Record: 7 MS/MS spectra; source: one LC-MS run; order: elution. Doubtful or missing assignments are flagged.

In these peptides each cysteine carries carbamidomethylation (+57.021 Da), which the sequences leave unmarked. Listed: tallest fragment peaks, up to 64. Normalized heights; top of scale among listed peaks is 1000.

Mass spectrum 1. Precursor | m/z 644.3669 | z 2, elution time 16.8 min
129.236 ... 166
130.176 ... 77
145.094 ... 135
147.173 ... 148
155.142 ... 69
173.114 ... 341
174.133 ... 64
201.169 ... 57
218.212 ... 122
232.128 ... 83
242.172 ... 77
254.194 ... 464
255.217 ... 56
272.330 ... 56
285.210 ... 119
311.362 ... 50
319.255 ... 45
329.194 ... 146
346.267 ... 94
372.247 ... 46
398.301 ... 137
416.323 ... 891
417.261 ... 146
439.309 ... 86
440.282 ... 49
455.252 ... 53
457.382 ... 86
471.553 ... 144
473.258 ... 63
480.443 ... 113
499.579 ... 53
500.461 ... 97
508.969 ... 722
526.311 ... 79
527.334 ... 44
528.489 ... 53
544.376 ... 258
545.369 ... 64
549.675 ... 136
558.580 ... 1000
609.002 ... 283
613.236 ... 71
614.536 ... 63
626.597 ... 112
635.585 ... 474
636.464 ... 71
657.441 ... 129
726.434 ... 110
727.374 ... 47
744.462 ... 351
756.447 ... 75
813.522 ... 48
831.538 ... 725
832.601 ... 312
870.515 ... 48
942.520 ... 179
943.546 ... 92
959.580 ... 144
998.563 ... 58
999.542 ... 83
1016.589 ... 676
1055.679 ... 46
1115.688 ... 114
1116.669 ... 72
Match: ATVGQSSLKPTAK (high)
Fragment matches:
y6: 657.441
b8-NH3: 727.374
y7: 744.462
y9-NH3: 942.520
y10-H2O: 998.563
y10-NH3: 999.542
y10: 1016.589

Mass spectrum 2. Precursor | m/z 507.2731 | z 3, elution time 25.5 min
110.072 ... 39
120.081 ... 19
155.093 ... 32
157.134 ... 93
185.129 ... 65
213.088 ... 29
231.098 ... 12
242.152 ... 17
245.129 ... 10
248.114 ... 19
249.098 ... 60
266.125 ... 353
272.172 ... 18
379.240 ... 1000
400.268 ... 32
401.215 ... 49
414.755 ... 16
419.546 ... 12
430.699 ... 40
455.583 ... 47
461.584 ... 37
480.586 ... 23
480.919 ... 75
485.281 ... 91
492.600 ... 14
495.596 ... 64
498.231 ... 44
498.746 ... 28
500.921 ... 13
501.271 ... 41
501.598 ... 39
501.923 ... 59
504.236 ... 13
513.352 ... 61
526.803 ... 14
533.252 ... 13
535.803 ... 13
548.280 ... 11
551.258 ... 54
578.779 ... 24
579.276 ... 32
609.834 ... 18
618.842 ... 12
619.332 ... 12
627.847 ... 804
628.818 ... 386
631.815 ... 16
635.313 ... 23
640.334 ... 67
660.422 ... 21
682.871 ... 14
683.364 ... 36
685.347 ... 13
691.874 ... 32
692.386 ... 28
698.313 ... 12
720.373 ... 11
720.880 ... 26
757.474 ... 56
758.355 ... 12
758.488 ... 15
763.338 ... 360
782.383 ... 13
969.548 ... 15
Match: HQPSTPDPFLKPR (very high)
Fragment matches:
imm. H: 110.072
imm. F: 120.081
int. PD: 213.088
int. PF: 245.129
b2-H2O: 248.114
b2-NH3: 249.098
b2: 266.125
y2: 272.172
y6++: 379.240
y3: 400.268
b8++: 430.699
y12+++: 461.584
y8++: 485.281
p-H2O+++: 501.271
p-NH3+++: 501.598
b9++: 504.236
y4: 513.352
y9-H2O++: 526.803
b5-H2O: 533.252
y9++: 535.803
b5: 551.258
y11-H2O++: 618.842
y11-NH3++: 619.332
y11++: 627.847
y5: 660.422
y12-H2O++: 682.871
y12-NH3++: 683.364
y12++: 691.874
y6: 757.474
b7: 763.338
y8: 969.548

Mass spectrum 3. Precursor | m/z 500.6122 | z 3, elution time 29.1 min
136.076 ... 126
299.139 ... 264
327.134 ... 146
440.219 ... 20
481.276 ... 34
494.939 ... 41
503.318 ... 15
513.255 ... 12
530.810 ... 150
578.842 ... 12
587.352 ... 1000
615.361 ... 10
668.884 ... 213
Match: YYLVRSSQGVLSK (high)
Fragment matches:
imm. Y: 136.076
a2: 299.139
b2: 327.134
b3: 440.219
y9++: 481.276
p-NH3+++: 494.939
y5: 503.318
y10++: 530.810
y11-NH3++: 578.842
y11++: 587.352
y12++: 668.884

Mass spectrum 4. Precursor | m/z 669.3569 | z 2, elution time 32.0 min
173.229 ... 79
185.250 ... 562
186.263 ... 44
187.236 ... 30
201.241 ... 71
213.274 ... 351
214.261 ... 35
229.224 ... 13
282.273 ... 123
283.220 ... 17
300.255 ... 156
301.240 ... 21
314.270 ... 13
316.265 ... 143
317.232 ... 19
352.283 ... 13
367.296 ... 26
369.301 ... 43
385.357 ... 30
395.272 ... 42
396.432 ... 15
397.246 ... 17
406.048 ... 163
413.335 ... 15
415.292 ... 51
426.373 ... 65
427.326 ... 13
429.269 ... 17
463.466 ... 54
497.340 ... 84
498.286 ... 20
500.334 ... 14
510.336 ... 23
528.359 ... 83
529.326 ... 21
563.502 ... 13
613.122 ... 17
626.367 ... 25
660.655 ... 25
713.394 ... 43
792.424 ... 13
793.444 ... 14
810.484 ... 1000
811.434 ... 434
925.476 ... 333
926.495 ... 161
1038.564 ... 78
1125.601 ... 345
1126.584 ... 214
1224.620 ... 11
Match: IVSLDPSEAGPPR (low)
Fragment matches:
b4-H2O: 395.272
y12: 1224.620

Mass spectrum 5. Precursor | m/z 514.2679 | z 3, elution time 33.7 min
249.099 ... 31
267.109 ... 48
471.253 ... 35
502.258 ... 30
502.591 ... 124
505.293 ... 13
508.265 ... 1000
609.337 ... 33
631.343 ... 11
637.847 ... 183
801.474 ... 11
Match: EHGPFRSVEDLVR (high)
Fragment matches:
b2-H2O: 249.099
b2: 267.109
y12+++: 471.253
p-H2O+++: 508.265
y10++: 609.337
y5: 631.343
y11++: 637.847

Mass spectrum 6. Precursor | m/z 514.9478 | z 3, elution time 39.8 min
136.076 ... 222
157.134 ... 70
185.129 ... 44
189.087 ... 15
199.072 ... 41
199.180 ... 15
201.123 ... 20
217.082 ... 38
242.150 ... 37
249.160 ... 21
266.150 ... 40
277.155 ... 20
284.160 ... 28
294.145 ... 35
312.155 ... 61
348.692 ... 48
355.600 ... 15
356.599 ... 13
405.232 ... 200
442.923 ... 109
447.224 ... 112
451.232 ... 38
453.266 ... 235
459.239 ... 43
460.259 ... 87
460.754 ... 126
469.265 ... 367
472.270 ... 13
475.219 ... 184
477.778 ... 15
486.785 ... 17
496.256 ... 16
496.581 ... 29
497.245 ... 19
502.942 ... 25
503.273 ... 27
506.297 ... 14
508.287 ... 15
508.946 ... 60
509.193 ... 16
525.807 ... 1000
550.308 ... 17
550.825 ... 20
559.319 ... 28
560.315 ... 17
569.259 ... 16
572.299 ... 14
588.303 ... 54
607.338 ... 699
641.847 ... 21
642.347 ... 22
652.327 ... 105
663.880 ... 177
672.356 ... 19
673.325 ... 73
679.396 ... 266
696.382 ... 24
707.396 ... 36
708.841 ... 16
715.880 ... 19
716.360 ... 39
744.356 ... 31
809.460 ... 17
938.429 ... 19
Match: ESLYLQLHGDLVR (very high)
Fragment matches:
imm. Y: 136.076
a2: 189.087
b2-H2O: 199.072
int. SL: 201.123
b2: 217.082
int. LQ: 242.150
int. LY-CO: 249.160
int. LY: 277.155
b3-H2O: 312.155
y6++: 348.692
y7++: 405.232
y11+++: 442.923
y8-H2O++: 460.259
y8-NH3++: 460.754
y8++: 469.265
b4-H2O: 475.219
p-H2O+++: 508.946
y9++: 525.807
y5: 559.319
b5-H2O: 588.303
y10++: 607.338
y11++: 663.880
y6: 696.382
y12++: 707.396
b6-H2O: 716.360
y7: 809.460

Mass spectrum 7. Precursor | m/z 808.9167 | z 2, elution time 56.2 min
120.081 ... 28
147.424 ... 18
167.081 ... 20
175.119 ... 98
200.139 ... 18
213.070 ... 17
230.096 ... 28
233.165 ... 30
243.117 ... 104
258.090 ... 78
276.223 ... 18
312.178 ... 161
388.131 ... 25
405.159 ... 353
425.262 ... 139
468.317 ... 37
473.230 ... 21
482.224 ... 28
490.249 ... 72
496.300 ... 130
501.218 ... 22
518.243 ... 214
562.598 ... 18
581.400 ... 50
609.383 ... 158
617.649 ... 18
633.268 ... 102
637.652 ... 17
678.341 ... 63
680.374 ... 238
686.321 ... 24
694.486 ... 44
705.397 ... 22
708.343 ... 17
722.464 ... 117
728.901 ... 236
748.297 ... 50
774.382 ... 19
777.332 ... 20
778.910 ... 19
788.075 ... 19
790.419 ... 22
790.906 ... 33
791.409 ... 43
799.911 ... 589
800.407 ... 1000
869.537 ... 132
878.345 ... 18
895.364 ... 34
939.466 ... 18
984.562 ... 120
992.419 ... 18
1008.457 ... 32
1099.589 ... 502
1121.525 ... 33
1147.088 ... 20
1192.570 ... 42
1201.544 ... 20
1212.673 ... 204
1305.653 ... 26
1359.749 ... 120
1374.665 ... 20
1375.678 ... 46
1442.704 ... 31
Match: CPFIDDFILALHR (very high)
Fragment matches:
imm. F: 120.081
y1: 175.119
a2: 230.096
b2: 258.090
y2: 312.178
b3: 405.159
y3: 425.262
a4: 490.249
y4: 496.300
b4: 518.243
y5: 609.383
b5: 633.268
y11++: 680.374
y6: 722.464
y12++: 728.901
b6: 748.297
p-H2O++: 799.911
p-NH3++: 800.407
y7: 869.537
b7: 895.364
y8: 984.562
b8: 1008.457
y9: 1099.589
b9: 1121.525
b10: 1192.570
y10: 1212.673
b11: 1305.653
y11: 1359.749
b12: 1442.704

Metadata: Fragmented using HCD. The sample consists of synthetic peptides.